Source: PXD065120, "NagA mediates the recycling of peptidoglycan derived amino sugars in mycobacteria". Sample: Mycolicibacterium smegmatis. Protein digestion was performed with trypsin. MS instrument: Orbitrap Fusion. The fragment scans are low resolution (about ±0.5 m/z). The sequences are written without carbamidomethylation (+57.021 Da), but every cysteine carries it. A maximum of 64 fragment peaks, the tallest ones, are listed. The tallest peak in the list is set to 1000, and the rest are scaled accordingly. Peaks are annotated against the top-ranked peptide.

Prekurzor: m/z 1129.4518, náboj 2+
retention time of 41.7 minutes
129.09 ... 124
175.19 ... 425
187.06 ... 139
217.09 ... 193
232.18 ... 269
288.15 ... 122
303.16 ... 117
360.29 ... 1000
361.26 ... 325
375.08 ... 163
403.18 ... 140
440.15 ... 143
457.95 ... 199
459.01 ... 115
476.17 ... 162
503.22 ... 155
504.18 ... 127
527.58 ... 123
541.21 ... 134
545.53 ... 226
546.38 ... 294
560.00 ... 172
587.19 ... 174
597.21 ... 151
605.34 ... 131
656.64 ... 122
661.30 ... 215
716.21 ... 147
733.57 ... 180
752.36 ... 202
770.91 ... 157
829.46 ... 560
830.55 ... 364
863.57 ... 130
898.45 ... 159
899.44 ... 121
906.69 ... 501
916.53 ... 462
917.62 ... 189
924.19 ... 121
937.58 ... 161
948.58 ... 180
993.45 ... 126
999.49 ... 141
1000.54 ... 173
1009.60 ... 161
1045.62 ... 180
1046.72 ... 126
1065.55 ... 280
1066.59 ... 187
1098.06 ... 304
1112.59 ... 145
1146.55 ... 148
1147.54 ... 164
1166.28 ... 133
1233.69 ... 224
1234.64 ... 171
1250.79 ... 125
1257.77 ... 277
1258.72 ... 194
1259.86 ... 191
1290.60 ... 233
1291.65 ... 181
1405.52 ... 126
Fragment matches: 232.18 [y(2) +GR] | 303.16 [y(3) +A] | 360.29 [y(4) +G] | 546.38 [y(6) +AD] | 661.30 [y(7) +D] | 829.46 [y(9) +PA] | 916.53 [y(10) +S] | 1045.62 [y(11) +E] | 1146.55 [y(12) +T] | 1233.69 [y(13) +S] | 1290.60 [y(14) +G] | 1405.52 [y(15) +D] | 476.17 [b(5)] | 605.34 [b(6) +E] | 752.36 [b(7) +F] | 1112.59 [b(11)] | 898.45 [y(10)-H2O] | 587.19 [b(6)-H2O] | 175.19 [y(1) or a(2)] | 361.26 [y(4) isotope] | 830.55 [y(9) isotope] | 917.62 [y(10) isotope] | 1046.72 [y(11) isotope] | 1234.64 [y(13) isotope] | 1291.65 [y(14) isotope]
Suggested sequence: SDDTGEFTDGSTESPADADGAGR (confidence 99%)
PTMs: none
Formula: C88H132N26O44
Error: -0.0 ppm
Cleavages seen: 15 of 22
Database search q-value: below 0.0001
Protein match: LexA repressor (lexA, A0QVY5)
Protein's organism: Mycolicibacterium smegmatis
Measured neutral mass: 2256.889 Da
Order not shown by the fragments: S1-G5, P15-A16, A18-D19, G22-R23